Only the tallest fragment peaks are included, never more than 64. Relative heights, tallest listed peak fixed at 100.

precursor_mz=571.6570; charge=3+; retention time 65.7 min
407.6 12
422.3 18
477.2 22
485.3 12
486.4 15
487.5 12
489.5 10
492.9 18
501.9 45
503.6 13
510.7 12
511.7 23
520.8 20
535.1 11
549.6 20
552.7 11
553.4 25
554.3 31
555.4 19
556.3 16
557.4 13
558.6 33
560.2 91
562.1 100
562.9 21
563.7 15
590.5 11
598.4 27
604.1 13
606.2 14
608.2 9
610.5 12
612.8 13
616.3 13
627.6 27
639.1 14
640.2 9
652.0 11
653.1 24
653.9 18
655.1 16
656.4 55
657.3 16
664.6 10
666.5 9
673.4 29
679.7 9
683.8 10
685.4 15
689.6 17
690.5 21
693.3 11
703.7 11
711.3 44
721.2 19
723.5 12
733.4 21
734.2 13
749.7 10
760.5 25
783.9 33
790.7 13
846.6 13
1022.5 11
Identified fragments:
- 489.5: y4
- 560.2: y5
- 673.4: y6
- 760.5: y7
- 501.9: y9(2+)
- 558.6: y10(2+)
- 485.3: b4
- 598.4: b5
- 711.3: b6
- 520.8: b9(2+)
- 612.8: b11(2+)
- 733.4: b13(2+)
- 783.9: b14(2+)
- 656.4: y6-NH3
- 657.3: y6-NH3+i
Candidates: {"LDQQLLNQSIAQITK": "very high"}
Mods: none | Molecular formula: C74H129N21O25 | Mass error: +1.4 ppm | Backbone bonds with an ion: 9 of 14

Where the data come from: Sampled organism(s): Magallana gigas. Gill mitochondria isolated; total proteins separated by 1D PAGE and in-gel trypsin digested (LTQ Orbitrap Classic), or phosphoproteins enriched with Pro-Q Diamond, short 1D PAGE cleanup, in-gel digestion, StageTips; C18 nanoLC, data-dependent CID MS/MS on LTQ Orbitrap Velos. Recorded for this sample: material: gill mitochondria. Digestion of the proteins employed trypsin. Fragmentation technique: CID. The fragment scans are low resolution (about ±0.5 m/z).